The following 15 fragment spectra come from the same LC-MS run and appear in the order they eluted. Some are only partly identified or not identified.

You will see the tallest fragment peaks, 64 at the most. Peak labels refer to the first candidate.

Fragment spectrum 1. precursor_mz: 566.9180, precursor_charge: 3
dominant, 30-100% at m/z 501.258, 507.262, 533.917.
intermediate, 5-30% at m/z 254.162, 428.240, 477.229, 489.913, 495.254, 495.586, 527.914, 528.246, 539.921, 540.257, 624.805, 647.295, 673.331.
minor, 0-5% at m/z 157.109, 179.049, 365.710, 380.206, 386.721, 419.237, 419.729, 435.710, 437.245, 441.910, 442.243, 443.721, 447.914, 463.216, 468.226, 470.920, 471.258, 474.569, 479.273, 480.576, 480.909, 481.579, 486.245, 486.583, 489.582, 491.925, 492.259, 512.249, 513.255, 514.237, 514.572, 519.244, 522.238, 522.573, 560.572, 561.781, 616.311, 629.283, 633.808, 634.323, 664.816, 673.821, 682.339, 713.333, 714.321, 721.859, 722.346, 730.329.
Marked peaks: 624.805 is y10-H3PO4++; 673.331 is y11-H3PO4++; 721.859 is y12-H3PO4++; 157.109 is y1-H2O; 682.339 is y5; 419.729 is y6++
Proposed sequence: ASPPEDS(+79.97)PRRALS(+79.97)R
Reliability: 0.55
Could also be: AS(+79.97)PPEDSPRRALS(+79.97)R, 0.25; AS(+79.97)PPEDS(+79.97)PRRALSR, 0.10
Positional isomers that this scan does not fully resolve.

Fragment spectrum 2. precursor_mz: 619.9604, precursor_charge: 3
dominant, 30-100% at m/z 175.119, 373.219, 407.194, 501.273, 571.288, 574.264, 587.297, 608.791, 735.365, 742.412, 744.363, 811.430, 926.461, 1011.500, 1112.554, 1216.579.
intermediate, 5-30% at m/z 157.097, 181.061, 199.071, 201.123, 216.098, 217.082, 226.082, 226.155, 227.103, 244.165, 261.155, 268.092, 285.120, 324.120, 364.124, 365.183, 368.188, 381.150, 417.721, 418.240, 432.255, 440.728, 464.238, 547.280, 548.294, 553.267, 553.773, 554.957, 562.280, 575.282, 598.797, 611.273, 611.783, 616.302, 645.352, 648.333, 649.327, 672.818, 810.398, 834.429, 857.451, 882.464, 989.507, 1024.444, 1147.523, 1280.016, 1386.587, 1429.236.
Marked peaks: 735.365 is y6; 811.430 is b8-H3PO4; 926.461 is b9-H3PO4; 587.297 is precursor-H3PO4+++; 1216.579 is y11-H3PO4; 1112.554 is b11-H3PO4; 175.119 is y1; 608.791 is y11-H3PO4++; 547.280 is y4; 648.333 is y5; 432.255 is y3; 1024.444 is b9; 417.721 is y7++; 368.188 is y6++; 834.429 is y7; 672.818 is y12-H3PO4++
Proposed sequence: KLSSQPS(+79.97)TDVSTDKER
Reliability: 0.65
Could also be: KLSSQPST(+79.97)DVSTDKER, 0.35
Positional isomers that this scan does not fully resolve.

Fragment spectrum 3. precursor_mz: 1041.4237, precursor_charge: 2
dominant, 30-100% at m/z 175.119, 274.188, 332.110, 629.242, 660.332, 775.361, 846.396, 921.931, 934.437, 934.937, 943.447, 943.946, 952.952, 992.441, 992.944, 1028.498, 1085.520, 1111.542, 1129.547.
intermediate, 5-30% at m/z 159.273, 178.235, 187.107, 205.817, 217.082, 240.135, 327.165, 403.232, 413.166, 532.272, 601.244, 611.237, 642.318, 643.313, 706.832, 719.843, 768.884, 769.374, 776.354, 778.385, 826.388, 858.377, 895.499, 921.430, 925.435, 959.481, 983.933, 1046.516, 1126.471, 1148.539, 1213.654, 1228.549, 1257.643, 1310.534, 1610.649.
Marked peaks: 660.332 is y5; 846.396 is y7; 332.110 is b3; 1028.498 is y9-H3PO4; 1129.547 is y10-H3PO4; 992.944 is precursor-H3PO4++ isotope; 175.119 is y1; 274.188 is y2; 775.361 is y6; 629.242 is b6-H3PO4; 992.441 is precursor-H3PO4++; 959.481 is y8; 532.272 is y4; 1257.643 is y11-H3PO4; 642.318 is y5-H2O; 1126.471 is y9; 413.166 is b4-H2O; 858.377 is b8-H3PO4; 403.232 is y3; 217.082 is b2
Proposed sequence: TDDVS(+79.97)EKTS(+79.97)LADQEEVR
Reliability: 0.95

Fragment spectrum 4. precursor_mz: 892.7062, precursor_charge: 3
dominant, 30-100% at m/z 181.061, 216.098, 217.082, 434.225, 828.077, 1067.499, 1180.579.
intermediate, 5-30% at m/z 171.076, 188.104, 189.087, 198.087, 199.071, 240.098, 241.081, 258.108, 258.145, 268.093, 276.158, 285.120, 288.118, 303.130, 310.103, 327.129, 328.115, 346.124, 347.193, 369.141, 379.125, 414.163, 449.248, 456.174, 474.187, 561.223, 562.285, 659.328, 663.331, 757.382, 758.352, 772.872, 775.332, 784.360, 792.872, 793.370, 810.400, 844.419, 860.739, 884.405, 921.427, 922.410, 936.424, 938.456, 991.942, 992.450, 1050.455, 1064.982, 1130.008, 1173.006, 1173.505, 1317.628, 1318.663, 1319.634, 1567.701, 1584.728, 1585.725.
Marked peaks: 216.098 is b2; 1067.499 is y9; 434.225 is y4; 1180.579 is y10; 217.082 is int SE; 199.071 is b2-NH3; 810.400 is y7; 663.331 is y6; 793.370 is y7-NH3; 303.130 is b3; 346.124 is int SEE; 938.456 is y8; 347.193 is y3; 285.120 is b3-H2O; 240.098 is int EQ-H2O; 258.145 is y2-H2O; 276.158 is y2; 198.087 is b2-H2O; 328.115 is int SEE-H2O; 562.285 is y5; 258.108 is int EQ; 659.328 is y11++; 921.427 is y8-NH3; 189.087 is int SE-CO; 758.352 is y13-H3PO4++; 414.163 is b4-H2O; 1317.628 is y11; 474.187 is int QSEE; 288.118 is int SEA; 561.223 is b5; 188.104 is a2
Proposed sequence: SQSEEQSEASS(+79.97)EHLEQFTQSAEK
Reliability: 0.65
Could also be: SQSEEQSEAS(+79.97)SEHLEQFTQSAEK, 0.20; SQSEEQS(+79.97)EASSEHLEQFTQSAEK, 0.15
Positional isomers that this scan does not fully resolve.

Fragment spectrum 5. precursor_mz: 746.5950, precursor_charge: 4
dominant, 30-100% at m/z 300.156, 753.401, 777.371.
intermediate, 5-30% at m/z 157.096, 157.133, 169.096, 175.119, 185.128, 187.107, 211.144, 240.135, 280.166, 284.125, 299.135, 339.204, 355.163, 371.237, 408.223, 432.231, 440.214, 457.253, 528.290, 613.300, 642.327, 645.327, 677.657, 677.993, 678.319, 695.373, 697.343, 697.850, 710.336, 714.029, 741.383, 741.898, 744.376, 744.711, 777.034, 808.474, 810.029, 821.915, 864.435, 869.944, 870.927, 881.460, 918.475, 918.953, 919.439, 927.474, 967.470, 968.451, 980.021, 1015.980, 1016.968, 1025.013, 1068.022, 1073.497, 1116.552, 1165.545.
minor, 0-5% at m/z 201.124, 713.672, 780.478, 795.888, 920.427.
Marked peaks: 300.156 is b3; 371.237 is y3; 967.470 is y18-H3PO4++; 175.119 is y1; 185.128 is b2; 741.383 is b8; 157.133 is a2; 1015.980 is y19-H3PO4++; 1068.022 is b23-H3PO4++; 1073.497 is b22++; 710.336 is y13-NH3++
Proposed sequence: LADVSAPSGGPPPPHS(+79.97)PYSGPPSRGS(+79.97)PVR
Reliability: 0.25
Could also be: LADVSAPSGGPPPPHS(+79.97)PYS(+79.97)GPPSRGSPVR, 0.10; LADVS(+79.97)APSGGPPPPHS(+79.97)PYSGPPSRGSPVR, 0.10; LADVSAPSGGPPPPHS(+79.97)PY(+79.97)SGPPSRGSPVR, 0.10
Positional isomers that this scan does not fully resolve.

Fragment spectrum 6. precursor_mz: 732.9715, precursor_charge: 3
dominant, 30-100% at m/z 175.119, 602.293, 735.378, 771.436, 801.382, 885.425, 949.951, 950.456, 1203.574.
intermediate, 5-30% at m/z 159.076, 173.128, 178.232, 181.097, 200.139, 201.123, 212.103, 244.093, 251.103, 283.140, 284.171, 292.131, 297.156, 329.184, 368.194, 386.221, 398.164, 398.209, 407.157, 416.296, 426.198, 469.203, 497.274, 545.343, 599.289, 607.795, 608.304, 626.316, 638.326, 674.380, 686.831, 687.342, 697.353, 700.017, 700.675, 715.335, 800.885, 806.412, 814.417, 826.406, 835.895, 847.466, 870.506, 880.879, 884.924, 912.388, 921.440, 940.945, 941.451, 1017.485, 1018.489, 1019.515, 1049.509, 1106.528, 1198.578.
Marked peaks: 771.436 is y6; 175.119 is y1; 200.139 is y3-NH3++; 386.221 is y6++; 870.506 is y7; 545.343 is y4; 159.076 is b2; 674.380 is y5; 407.157 is int YQD; 416.296 is y3; 329.184 is y5-NH3++
Proposed sequence: SAYQDYDS(+79.97)DSDVPEELKR
Reliability: 0.30
Could also be: SAYQDYDSDS(+79.97)DVPEELKR, 0.25; SAYQDY(+79.97)DSDSDVPEELKR, 0.15; SAY(+79.97)QDYDSDSDVPEELKR, 0.15
Positional isomers that this scan does not fully resolve.

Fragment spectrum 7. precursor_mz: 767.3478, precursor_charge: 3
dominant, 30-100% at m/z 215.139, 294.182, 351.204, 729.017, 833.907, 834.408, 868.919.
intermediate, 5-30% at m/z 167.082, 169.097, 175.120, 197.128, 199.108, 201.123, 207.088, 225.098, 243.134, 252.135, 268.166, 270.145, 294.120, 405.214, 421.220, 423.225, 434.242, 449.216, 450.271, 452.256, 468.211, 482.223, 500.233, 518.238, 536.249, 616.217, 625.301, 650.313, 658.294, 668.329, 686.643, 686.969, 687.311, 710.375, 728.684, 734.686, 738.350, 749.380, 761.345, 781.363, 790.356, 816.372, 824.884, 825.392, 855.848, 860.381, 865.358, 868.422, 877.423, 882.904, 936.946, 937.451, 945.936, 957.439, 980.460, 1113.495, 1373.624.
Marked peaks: 834.408 is y14++ isotope; 833.907 is y14++; 294.182 is y2; 215.139 is a2; 868.919 is y15-H3PO4++ isotope; 825.392 is y14-NH3++; 536.249 is b5-H3PO4; 761.345 is precursor-H2O+++; 868.422 is y15-H3PO4++; 710.375 is y6; 937.451 is y16-H3PO4++ isotope; 980.460 is y17-H3PO4++; 423.225 is y3; 734.686 is precursor-H3PO4+++; 243.134 is b2; 686.643 is y17+++; 936.946 is y16-H3PO4++; 405.214 is y3-H2O; 616.217 is b5-H2O; 790.356 is b14-H3PO4++; 449.216 is b4-H2O
Proposed sequence: ELSHS(+79.97)PPRENSFESSLEFK
Reliability: 0.85

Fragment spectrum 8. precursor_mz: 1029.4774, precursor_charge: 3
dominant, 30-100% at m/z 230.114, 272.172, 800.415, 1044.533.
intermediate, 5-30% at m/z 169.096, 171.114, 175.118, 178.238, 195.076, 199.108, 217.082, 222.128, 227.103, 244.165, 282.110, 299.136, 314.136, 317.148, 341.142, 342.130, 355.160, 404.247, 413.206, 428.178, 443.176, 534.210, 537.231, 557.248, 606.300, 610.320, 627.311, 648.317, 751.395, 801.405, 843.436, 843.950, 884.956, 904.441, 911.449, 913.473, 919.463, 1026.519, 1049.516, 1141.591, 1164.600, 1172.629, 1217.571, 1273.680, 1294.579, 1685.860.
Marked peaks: 800.415 is y8; 1044.533 is y10; 230.114 is b2; 1685.860 is y16; 884.956 is y17-H3PO4++; 843.436 is y16++; 217.082 is int SE; 1172.629 is y11; 1026.519 is y10-H2O; 1273.680 is y12; 606.300 is y6; 299.136 is b3-H2O; 404.247 is y4; 751.395 is y14++; 317.148 is b3; 428.178 is b4-H2O; 314.136 is int PSE
Proposed sequence: TQSESETQESLT(+79.97)PSEVTKPFPPSDASVK
Reliability: 0.80

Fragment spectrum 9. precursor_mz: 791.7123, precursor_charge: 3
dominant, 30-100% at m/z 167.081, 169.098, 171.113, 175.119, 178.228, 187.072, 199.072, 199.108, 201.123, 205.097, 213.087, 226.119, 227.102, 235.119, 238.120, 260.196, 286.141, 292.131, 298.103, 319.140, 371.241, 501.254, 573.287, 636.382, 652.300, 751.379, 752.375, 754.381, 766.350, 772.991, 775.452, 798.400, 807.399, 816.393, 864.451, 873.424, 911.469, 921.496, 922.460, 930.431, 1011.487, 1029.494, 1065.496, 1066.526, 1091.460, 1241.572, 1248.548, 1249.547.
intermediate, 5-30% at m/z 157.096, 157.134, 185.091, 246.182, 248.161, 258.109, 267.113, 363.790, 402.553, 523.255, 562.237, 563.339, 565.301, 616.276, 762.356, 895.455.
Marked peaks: 371.241 is y3; 652.300 is b6; 175.119 is y1; 1241.572 is y12-H3PO4; 751.379 is b7; 921.496 is b9; 864.451 is b8; 766.350 is y6; 523.255 is b5
Proposed sequence: HSLGQEVIGIGGSQDES(+79.97)EVPVR
Reliability: 0.85

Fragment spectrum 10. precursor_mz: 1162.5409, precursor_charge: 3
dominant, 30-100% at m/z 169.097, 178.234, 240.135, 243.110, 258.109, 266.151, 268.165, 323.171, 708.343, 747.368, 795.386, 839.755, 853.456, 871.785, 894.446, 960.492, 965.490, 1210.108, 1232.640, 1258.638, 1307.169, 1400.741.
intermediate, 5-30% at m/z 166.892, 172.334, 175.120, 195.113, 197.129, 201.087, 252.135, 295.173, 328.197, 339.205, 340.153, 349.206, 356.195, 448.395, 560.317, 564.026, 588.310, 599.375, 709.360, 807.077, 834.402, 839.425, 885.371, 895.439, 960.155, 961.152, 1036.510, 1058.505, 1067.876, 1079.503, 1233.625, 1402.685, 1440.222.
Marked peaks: 965.490 is y10; 1400.741 is y15; 795.386 is y8; 894.446 is y9; 268.165 is int APV; 1232.640 is y13; 240.135 is int PAA; 243.110 is b3; 747.368 is b7; 708.343 is y7; 356.195 is b4; 328.197 is a4; 834.402 is b8; 339.205 is int AAPV; 349.206 is y3
Proposed sequence: AGNLYDISEDNS(+79.97)LQELDQPAAPVAVSSNASTTK
Reliability: 0.80
Could also be: AGNLYDIS(+79.97)EDNSLQELDQPAAPVAVSSNASTTK, 0.10
Positional isomers that this scan does not fully resolve.

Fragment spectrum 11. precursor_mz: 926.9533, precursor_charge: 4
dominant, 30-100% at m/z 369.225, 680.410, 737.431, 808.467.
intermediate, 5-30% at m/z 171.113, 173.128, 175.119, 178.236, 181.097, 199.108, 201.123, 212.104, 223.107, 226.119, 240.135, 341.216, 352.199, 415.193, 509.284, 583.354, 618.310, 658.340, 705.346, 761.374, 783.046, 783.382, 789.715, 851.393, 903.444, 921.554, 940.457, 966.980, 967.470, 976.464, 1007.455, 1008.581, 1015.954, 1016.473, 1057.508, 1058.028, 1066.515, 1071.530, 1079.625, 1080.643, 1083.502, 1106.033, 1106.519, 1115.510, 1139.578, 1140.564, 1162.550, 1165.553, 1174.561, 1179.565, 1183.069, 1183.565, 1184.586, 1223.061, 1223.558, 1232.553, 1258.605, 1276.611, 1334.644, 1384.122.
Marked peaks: 737.431 is y7; 808.467 is y8; 369.225 is y3; 680.410 is y6; 1223.558 is b23-NH3++; 1008.581 is y10; 1071.530 is b11-H3PO4; 175.119 is y1; 1183.565 is b23-H3PO4++ isotope; 352.199 is y3-NH3; 1223.061 is b23-H2O++; 1007.455 is b19-NH3++; 658.340 is b6; 201.123 is int LS; 1384.122 is b26-NH3++; 173.128 is int LS-CO; 226.119 is int AGP; 1079.625 is y11; 1015.954 is b19++; 921.554 is y9; 903.444 is b9; 1183.069 is b23-H3PO4++; 1058.028 is y20++; 212.104 is int PN; 583.354 is y5; 966.980 is b19-H3PO4++; 181.097 is int TP-H2O; 171.113 is int AV; 199.108 is int TP
Proposed sequence: SAEKELSSAVS(+79.97)PPNLHSDTPTFSYASLAGPTIPPR
Reliability: 0.85

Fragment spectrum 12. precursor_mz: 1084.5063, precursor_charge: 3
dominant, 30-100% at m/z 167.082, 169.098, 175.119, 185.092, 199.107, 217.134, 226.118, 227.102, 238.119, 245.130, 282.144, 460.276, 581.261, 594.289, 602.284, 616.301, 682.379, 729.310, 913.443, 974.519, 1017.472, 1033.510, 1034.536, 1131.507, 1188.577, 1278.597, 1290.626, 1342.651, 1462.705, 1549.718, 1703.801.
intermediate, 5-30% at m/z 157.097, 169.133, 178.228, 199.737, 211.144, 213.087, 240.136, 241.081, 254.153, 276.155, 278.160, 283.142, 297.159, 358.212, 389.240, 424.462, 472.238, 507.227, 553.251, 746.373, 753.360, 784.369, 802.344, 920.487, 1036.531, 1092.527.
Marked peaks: 1188.577 is y10; 1131.507 is b10; 460.276 is y4; 1017.472 is b9; 276.155 is y2; 389.240 is y3
Proposed sequence: KLES(+79.97)PPPSTNPFLEDETTPEMEELALEK
Reliability: 0.50
Could also be: KLESPPPS(+79.97)TNPFLEDETTPEMEELALEK, 0.05
Positional isomers that this scan does not fully resolve.

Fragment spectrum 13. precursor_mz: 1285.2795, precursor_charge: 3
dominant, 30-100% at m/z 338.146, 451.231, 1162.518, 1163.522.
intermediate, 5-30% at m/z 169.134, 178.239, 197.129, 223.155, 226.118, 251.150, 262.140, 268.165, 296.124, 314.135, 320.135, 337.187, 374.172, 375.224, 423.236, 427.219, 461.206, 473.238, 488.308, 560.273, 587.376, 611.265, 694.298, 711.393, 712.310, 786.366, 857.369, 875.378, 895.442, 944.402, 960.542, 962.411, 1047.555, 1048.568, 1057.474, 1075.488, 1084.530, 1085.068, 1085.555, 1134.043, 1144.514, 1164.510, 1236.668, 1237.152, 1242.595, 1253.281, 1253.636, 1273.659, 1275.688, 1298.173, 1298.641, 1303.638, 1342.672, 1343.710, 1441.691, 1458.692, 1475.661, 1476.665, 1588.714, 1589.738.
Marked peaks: 338.146 is b3; 1163.522 is b10 isotope; 451.231 is b4; 1162.518 is b10; 375.224 is y3; 262.140 is y2; 1057.474 is b9-H2O; 488.308 is y4; 960.542 is y8; 1273.659 is y11; 875.378 is b7; 314.135 is int PSE; 712.310 is b6; 962.411 is b8; 944.402 is b8-H2O; 1144.514 is b10-H2O; 423.236 is y7-H2O++; 374.172 is int PFE; 857.369 is b7-H2O; 427.219 is int PSEL; 320.135 is b3-H2O; 296.124 is int PSE-H2O; 611.265 is b5; 1075.488 is b9; 587.376 is y5; 1476.665 is b13 isotope; 473.238 is int PFEV; 1588.714 is b14; 1475.661 is b13; 251.150 is int HI; 268.165 is int PVA; 694.298 is b6-H2O; 169.134 is int PV-CO; 223.155 is int HI-CO; 226.118 is b4++; 197.129 is int PV; 461.206 is int ESPF
Proposed sequence: AEHIC(+57.02)TYSLSPSELPVASVEKDS(+79.97)PESPFEVIIDK
Reliability: 0.90
Could also be: AEHIC(+57.02)TYSLSPSELPVAS(+79.97)VEKDSPESPFEVIIDK, 0.05
Positional isomers that this scan does not fully resolve.

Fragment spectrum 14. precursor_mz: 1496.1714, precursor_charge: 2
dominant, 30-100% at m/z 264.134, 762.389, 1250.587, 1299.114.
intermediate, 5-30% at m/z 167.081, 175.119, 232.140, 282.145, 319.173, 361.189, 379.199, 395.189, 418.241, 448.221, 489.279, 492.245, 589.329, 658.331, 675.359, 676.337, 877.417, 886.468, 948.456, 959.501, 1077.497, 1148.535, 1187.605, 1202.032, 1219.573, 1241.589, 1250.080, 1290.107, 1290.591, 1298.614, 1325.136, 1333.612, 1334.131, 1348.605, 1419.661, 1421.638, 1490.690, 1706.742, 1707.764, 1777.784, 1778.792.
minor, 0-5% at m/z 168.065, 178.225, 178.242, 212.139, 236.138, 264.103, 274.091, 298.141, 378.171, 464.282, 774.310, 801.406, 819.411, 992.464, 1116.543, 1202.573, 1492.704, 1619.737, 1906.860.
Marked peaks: 264.134 is int PPS-H2O; 762.389 is y7; 676.337 is b7-H3PO4; 319.173 is y3; 1298.614 is y26++; 1219.573 is y12; 948.456 is y9; 1148.535 is y11; 1250.080 is y25++; 1077.497 is y10; 1419.661 is y14; 489.279 is y5; 1490.690 is y15; 1348.605 is y13; 418.241 is y4; 658.331 is y6-NH3; 877.417 is y8; 1778.792 is y18 isotope; 1290.107 is y26-NH3++; 675.359 is y6; 886.468 is b9-H3PO4; 232.140 is y2; 379.199 is int PPPS; 282.145 is int PPS; 492.245 is b5-H3PO4; 1777.784 is y18; 175.119 is y1; 1187.605 is b12-H3PO4; 395.189 is b4-H3PO4; 1619.737 is y16; 774.310 is b7; 298.141 is b3-H3PO4; 1906.860 is y19
Proposed sequence: LDS(+79.97)PPPSPITEASEAAEAAEADSWAVSGR
Reliability: 0.95

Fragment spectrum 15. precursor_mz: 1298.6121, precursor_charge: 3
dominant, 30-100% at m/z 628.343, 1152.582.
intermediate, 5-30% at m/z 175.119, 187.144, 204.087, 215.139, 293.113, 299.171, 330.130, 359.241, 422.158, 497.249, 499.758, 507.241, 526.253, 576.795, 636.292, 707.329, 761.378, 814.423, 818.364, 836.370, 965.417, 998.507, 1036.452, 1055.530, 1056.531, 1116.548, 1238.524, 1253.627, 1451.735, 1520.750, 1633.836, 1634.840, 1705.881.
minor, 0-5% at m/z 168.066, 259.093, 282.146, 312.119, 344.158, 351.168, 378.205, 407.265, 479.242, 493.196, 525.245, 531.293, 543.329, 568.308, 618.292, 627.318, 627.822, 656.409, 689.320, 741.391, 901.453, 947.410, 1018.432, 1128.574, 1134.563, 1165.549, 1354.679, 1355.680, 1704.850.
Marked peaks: 1152.582 is y11; 628.343 is y6; 359.241 is y3; 576.795 is y11++; 1451.735 is y14; 998.507 is y9; 814.423 is y7; 1056.531 is y10 isotope; 1520.750 is y15-H3PO4; 175.119 is y1; 1634.840 is y16-H3PO4 isotope; 1055.530 is y10; 293.113 is int YE; 215.139 is b2; 1253.627 is y12; 187.144 is a2; 507.241 is b4; 1633.836 is y16-H3PO4; 422.158 is int YEE; 299.171 is int QVA; 1036.452 is b9; 330.130 is int EEA; 836.370 is b7; 965.417 is b8; 707.329 is b6; 636.292 is b5; 499.758 is y9++; 818.364 is b7-H2O; 1238.524 is b11; 901.453 is y8; 525.245 is int PGPSW; 627.822 is y12++ isotope; 259.093 is int EE; 689.320 is b6-H2O; 1355.680 is y13 isotope; 947.410 is b8-H2O; 493.196 is int YEEA; 1018.432 is b9-H2O; 312.119 is int EEA-H2O; 531.293 is y5; 378.205 is b3; 344.158 is int SQQ; 627.318 is y12++; 1134.563 is y11-H2O; 1354.679 is y13
Proposed sequence: TLYEEAEEASDISQQVANLAIS(+79.97)PTTPGPSWPGDALR
Reliability: 0.99

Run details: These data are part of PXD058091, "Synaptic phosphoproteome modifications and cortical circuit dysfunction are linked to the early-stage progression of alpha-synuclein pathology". This one is from Mus musculus. Sample details: strain: C57; material: sensorimotor cortex homogenate; treatment: monomeric alpha-synuclein (control); time: 3 months post-injection; extract: phosphopeptide enrichment (PolyMAC). Proteolysis: trypsin. Run on Orbitrap Fusion Lumos, fragmented with HCD.